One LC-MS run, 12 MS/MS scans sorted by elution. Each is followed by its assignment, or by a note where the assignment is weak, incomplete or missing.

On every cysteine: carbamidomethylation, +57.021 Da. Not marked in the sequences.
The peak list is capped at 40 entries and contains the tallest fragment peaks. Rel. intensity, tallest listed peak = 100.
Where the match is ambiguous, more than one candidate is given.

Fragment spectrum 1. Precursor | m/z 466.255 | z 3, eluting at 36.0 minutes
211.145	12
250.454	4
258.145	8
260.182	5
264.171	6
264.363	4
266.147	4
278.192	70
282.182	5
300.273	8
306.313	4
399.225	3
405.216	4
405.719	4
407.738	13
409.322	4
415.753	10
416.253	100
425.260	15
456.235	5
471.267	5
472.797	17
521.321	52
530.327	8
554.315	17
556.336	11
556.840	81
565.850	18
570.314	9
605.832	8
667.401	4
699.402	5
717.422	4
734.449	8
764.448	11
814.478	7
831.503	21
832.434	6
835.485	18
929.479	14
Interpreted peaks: y2 +PR(+6.02) = 278.192, y6 = 832.434, y7 +P = 929.479, y9^2 +PL = 570.314, y10^2 +A = 605.832, b3 +SVA = 258.145, y2-H2O = 260.182, y6-H3PO4 = 734.449, y7-H3PO4 = 831.503, y7-H3PO4^2 = 416.253, y7-H2O^2 = 456.235, y8-H3PO4^2 = 472.797, y9-H3PO4^2 = 521.321, y10-H3PO4^2 = 556.840, PL internal = 211.145, APL internal = 282.182
Sequence: SVAPLPPQR(+6.02)S(+79.97)PR(+6.02)
ID confidence: high, 99%
Alternative assignments: nothing close
Molecular formula: C45[13C]12H98N19O19P; Backbone bonds with an ion: 5 of 11

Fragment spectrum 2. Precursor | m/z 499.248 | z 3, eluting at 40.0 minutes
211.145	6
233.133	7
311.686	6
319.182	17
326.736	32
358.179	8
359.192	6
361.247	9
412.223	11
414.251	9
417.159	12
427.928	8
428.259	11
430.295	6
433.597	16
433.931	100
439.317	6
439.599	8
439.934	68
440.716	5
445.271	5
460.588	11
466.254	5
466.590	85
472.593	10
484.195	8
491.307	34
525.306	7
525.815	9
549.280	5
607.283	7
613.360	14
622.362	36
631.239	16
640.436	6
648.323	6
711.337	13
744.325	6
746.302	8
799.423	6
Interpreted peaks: y5^2 = 326.736, b3 +SR(+6.02)S(+79.97) = 417.159, y3-NH3 = 439.317, y6-H3PO4^2 = 361.247, y8-H3PO4^2 = 491.307, b2-NH3 = 233.133, b3-H3PO4 = 319.182, b6-H3PO4 = 746.302, prec-H3PO4^3 = 466.590
Sequence: SR(+6.02)S(+79.97)PYS(+79.97)PVLR(+6.02)R(+6.02)
ID confidence: low, 45%
Alternative assignments: nothing close

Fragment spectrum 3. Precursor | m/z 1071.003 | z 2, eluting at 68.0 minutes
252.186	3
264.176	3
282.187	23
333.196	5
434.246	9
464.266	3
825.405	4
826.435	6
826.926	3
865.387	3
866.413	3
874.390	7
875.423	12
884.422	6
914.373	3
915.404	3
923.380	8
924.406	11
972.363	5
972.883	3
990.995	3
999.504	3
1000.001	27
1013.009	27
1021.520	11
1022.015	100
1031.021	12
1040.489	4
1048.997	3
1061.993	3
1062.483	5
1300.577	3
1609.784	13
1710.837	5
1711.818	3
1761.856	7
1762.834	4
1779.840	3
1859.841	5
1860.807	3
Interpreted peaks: y2 +TR(+6.02) = 282.187, y9 = 1040.489, y11 +ME = 1300.577, y14 +PVI = 1609.784, y15 +T = 1710.837, b2 +R(+6.02)T = 264.176, b16 = 1859.841, y16-H3PO4 = 1779.840, y16-NH3 = 1860.807, b3-H3PO4 = 333.196, b4-H3PO4 = 434.246, b16-H3PO4 = 1761.856, prec-H3PO4^2 = 1022.015, prec-H2O^2 = 1061.993, prec-NH3^2 = 1062.483
Sequence: R(+6.02)TS(+79.97)TPVIMEGVQEETDTR(+6.02)
ID confidence: medium, 75%
Alternative assignments: R(+6.02)TST(+79.97)PVIMEGVQEETDTR(+6.02) - very low, 10%; R(+6.02)T(+79.97)STPVIMEGVQEETDTR(+6.02) - very low, 5%
These differ only in where the modification sits.

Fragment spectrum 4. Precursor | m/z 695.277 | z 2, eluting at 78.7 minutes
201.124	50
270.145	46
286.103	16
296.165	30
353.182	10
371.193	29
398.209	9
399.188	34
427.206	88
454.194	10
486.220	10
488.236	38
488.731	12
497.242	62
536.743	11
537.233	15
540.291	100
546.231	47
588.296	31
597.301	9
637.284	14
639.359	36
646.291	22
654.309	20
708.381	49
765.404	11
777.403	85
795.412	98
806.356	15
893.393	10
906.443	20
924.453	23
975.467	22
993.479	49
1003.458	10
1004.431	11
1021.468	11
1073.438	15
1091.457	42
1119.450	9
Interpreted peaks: y2 +DR(+6.02) = 296.165, y3 +M = 427.206, y4 +I = 540.291, y5 +V = 639.359, y6 +S(+79.97) = 806.356, y7 +S = 893.393, b2 +SL = 201.124, y6-H3PO4 = 708.381, y7-H3PO4 = 795.412, y7-H3PO4^2 = 398.209, y8-H3PO4 = 924.453, y9-H3PO4 = 1091.457, y9-H3PO4^2 = 546.231, b3-H3PO4 = 270.145, b4-H3PO4 = 399.188, b5-H3PO4 = 486.220, prec-H3PO4^2 = 646.291
Sequence: SLS(+79.97)ESS(+79.97)VIMDR(+6.02)
ID confidence: high, 99%
Alternative assignments: nothing close
Molecular formula: C43[13C]6H88N14O26P2S; Backbone bonds with an ion: 7 of 10

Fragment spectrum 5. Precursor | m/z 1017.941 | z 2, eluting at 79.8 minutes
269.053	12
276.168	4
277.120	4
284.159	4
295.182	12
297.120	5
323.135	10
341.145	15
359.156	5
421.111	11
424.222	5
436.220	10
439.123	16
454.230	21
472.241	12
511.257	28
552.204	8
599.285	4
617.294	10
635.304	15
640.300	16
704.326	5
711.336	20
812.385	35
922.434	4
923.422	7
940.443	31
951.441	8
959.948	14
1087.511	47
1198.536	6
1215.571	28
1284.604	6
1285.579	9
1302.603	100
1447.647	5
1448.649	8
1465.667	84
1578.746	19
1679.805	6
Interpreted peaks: y2 +NR(+6.02) = 295.182, y3 +E = 424.222, y4 +S = 511.257, y5 +E = 640.300, y6 +A = 711.336, y7 +T = 812.385, y8 +Q = 940.443, y9 +F = 1087.511, y10 +Q = 1215.571, y11 +S = 1302.603, y12 +Y = 1465.667, y13 +L = 1578.746, y14 +T = 1679.805, b2 +ST(+79.97) = 269.053, y8-H2O = 922.434, y8-NH3 = 923.422, y10-NH3 = 1198.536, y10-H2O^2 = 599.285, y11-NH3 = 1285.579, y12-H2O = 1447.647, y12-NH3 = 1448.649, b4-H3PO4 = 359.156, b4-H2O = 439.123, b5-H3PO4 = 472.241, b5-H2O = 552.204, b6-H3PO4 = 635.304
Sequence: ST(+79.97)STLYSQFQTAESENR(+6.02)
ID confidence: medium, 75%
Alternative assignments: S(+79.97)TSTLYSQFQTAESENR(+6.02) - very low, 20%; STS(+79.97)TLYSQFQTAESENR(+6.02) - very low, 5%
These differ only in where the modification sits.

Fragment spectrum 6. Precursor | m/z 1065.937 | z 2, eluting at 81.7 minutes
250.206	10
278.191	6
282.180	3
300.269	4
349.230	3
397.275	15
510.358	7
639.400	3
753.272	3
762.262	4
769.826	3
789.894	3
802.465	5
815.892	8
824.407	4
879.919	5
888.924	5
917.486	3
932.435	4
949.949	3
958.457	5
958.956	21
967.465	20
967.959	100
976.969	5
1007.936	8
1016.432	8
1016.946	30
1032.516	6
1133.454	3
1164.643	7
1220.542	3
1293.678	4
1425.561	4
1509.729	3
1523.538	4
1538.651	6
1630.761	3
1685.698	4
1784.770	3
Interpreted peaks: y2 +VK(+4.03) = 250.206, y3 +F = 397.275, y4 +I = 510.358, y5 +E = 639.400, y6 +Y = 802.465, y7 +D = 917.486, y8 +D = 1032.516, y9 +K(+4.03) = 1164.643, y10 +E = 1293.678, y13-H3PO4^2 = 789.894, b13-H3PO4 = 1523.538, b13-H3PO4^2 = 762.262, prec-H3PO4^2 = 1016.946
Sequence: ASES(+79.97)S(+79.97)SEEK(+4.03)DDYEIFVK(+4.03)
ID confidence: very low, 35%
Alternative assignments: AS(+79.97)ESS(+79.97)SEEK(+4.03)DDYEIFVK(+4.03) - very low, 35%; AS(+79.97)ESSS(+79.97)EEK(+4.03)DDYEIFVK(+4.03) - very low, 10%; ASES(+79.97)SS(+79.97)EEK(+4.03)DDYEIFVK(+4.03) - very low, 10%
These differ only in where the modification sits.

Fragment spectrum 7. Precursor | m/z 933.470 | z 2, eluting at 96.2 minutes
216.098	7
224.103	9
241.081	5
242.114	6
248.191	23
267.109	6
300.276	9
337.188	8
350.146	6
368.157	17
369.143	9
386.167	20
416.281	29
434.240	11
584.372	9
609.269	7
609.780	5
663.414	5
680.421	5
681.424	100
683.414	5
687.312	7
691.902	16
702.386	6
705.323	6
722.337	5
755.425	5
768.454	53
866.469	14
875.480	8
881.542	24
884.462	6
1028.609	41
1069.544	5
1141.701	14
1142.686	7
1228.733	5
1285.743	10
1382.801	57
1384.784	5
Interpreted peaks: y2 +PK(+4.03) = 248.191, y4 +PA = 416.281, y6 +PA = 584.372, y7 +P = 681.424, y8 +S = 768.454, y9 +L = 881.542, y10 +F = 1028.609, y11 +L = 1141.701, y12 +S = 1228.733, y13 +G = 1285.743, y14 +P = 1382.801, y14^2 = 691.902, b2 +QS = 216.098, b4-H3PO4 = 386.167, PGS-H2O internal = 224.103, PGS internal = 242.114, PAPA internal = 337.188, PPAPA internal = 434.240
Sequence: QSST(+79.97)PGSLFLSPPAPAPK(+4.03)
ID confidence: low, 50%
Alternative assignments: QSS(+79.97)TPGSLFLSPPAPAPK(+4.03) - low, 45%
These differ only in where the modification sits.

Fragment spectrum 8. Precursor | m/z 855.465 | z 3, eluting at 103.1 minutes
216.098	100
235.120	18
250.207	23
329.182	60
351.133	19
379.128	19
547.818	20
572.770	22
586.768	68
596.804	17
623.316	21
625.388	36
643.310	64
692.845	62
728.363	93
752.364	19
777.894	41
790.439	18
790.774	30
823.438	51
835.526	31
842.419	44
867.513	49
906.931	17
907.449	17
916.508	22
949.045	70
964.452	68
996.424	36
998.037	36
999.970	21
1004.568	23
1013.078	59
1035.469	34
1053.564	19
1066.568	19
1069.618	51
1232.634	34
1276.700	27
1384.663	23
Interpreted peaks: y5 = 625.388, y7 +PI = 835.526, y16^2 = 916.508, y17^2 +Y = 998.037, b2 +TN = 216.098, b3 +I = 329.182, y16-H3PO4^2 = 867.513, y17-H3PO4^2 = 949.045, y18-H3PO4^2 = 1013.078, y19-H3PO4^2 = 1069.618
Sequence: TNILQYASTR(+6.02)PPTLS(+79.97)PIPHIPR(+6.02)
ID confidence: medium, 75%
Alternative assignments: TNILQYASTR(+6.02)PPT(+79.97)LSPIPHIPR(+6.02) - very low, 5%
These differ only in where the modification sits.

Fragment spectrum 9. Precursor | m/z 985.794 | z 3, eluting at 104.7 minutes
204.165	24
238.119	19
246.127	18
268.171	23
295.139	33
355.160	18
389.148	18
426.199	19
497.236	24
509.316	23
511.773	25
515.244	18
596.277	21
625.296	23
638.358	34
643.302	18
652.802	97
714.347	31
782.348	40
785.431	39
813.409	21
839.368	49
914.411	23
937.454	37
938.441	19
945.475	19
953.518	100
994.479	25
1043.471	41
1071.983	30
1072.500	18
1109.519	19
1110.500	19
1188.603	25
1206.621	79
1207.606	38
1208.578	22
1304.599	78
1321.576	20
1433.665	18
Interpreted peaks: y2 +SR(+6.02) = 268.171, y4 +QL = 509.316, y5 +E = 638.358, y6 +F = 785.431, y8 +PA = 953.518, y11 +PSS(+79.97) = 1304.599, y11^2 = 652.802, y12 +E = 1433.665, y19^2 = 1043.471, y20^2 +G = 1071.983, b6 = 515.244, b8 +AG = 643.302, b9 +A = 714.347, b10 +V = 813.409, b15 = 1208.578, y9-H3PO4^2 = 511.773, y11-H3PO4 = 1206.621, y19-H3PO4^2 = 994.479, y25-H3PO4^2 = 1207.606, b4-H2O = 355.160, b5-H2O = 426.199, b6-H2O = 497.236, b8-H2O = 625.296
Sequence: ETAAAAAGAVGPPGSWGAEPSS(+79.97)PAFEQLSR(+6.02)
ID confidence: fairly high, 95%
Alternative assignments: nothing close
Molecular formula: C119[13C]6H190N35O46P; Backbone bonds with an ion: 13 of 29

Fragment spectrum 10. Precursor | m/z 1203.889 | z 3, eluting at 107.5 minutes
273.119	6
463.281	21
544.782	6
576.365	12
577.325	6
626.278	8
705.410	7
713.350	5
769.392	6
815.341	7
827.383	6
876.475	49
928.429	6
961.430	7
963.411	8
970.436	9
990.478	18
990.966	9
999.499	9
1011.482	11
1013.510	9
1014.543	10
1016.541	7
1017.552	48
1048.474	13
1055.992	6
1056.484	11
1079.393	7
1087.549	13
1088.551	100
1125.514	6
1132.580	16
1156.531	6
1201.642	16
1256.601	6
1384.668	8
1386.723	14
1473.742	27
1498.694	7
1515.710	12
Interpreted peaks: y5 = 463.281, y6 +N = 577.325, y9 +PTT = 876.475, y11 +PD = 1088.551, y11^2 = 544.782, y12 +L = 1201.642, y14 +GQ = 1386.723, y15 +S = 1473.742, b8 = 1011.482, b18-H3PO4^2 = 970.436, SGQ internal = 273.119, PDPTTN internal = 626.278
Sequence: YTLENK(+4.03)EEGS(+79.97)LSDTEADAVSGQLPDPTTNPSAGK(+4.03)
ID confidence: very low, 35%
Alternative assignments: YTLENK(+4.03)EEGSLS(+79.97)DTEADAVSGQLPDPTTNPSAGK(+4.03) - very low, 35%; YTLENK(+4.03)EEGSLSDT(+79.97)EADAVSGQLPDPTTNPSAGK(+4.03) - very low, 15%
These differ only in where the modification sits.

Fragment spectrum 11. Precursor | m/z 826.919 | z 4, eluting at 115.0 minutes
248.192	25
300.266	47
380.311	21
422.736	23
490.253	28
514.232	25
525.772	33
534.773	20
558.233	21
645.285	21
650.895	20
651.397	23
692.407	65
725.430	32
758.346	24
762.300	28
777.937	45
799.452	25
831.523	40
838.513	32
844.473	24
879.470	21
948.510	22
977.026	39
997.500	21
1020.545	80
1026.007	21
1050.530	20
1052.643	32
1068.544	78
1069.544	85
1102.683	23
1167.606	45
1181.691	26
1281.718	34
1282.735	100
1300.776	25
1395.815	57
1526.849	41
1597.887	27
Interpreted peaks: y2 +PK(+4.03) = 248.192, y3 +K(+4.03) = 380.311, y6 +ETD = 725.430, y7 +I = 838.513, y9 +TI = 1052.643, y10 +E = 1181.691, y11 +T = 1282.735, y12 +I = 1395.815, y13 +M = 1526.849, y14 +A = 1597.887, y14^2 = 799.452, y19^2 = 1026.007, y20^2 +S = 1069.544, b11 = 997.500, b12 +A = 1068.544, b12^2 = 534.773, b13 +V = 1167.606, y18-H3PO4^2 = 948.510, y19-H3PO4^2 = 977.026, y20-H3PO4^2 = 1020.545, b11-H2O^2 = 490.253, b12-H2O = 1050.530, b12-H2O^2 = 525.772
Sequence: K(+4.03)APGFGGFGSSAVSGGS(+79.97)TAAMITETIIETDK(+4.03)PK(+4.03)
ID confidence: medium, 65%
Alternative assignments: K(+4.03)APGFGGFGSSAVSGGST(+79.97)AAMITETIIETDK(+4.03)PK(+4.03) - very low, 20%
These differ only in where the modification sits.

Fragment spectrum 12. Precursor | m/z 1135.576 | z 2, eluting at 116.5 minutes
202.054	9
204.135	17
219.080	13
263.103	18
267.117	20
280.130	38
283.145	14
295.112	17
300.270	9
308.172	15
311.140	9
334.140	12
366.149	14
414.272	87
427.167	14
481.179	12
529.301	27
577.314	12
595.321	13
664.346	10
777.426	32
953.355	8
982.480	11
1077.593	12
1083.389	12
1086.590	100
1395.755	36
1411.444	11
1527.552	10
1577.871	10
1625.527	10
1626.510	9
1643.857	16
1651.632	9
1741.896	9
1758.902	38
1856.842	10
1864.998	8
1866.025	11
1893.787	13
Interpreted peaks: y2 +GK = 204.135, y4 +PL = 414.272, y5 +D = 529.301, y13 = 1395.755, b3 +HGI = 308.172, b6 +STV = 595.321, y15-H3PO4 = 1577.871, y18-H3PO4 = 1864.998, b6-H2O = 577.314, b7-H3PO4 = 664.346, b8-H3PO4 = 777.426, b16-H3PO4 = 1643.857, b17-H3PO4 = 1758.902, prec-H3PO4^2 = 1086.590
Sequence: HGISTVS(+79.97)LPNSLQEVVDPLGK
ID confidence: fairly high, 90%
Alternative assignments: nothing close
Molecular formula: C96H161N26O35P; Backbone bonds with an ion: 6 of 20

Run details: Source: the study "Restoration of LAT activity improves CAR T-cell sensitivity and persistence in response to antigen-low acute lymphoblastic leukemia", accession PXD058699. The analysed material came from Homo sapiens. Recorded for this sample: strain: Jurkat (CD22BBz CAR clone) co-incubated with NALM6; material: cells; time: 15 min co-incubation; extract: phosphopeptides (TiO2 and Fe-NTA enrichment); fraction: high pH fraction 5. Digestion was done with trypsin. Instrument: Q Exactive HF-X; fragmentation: HCD.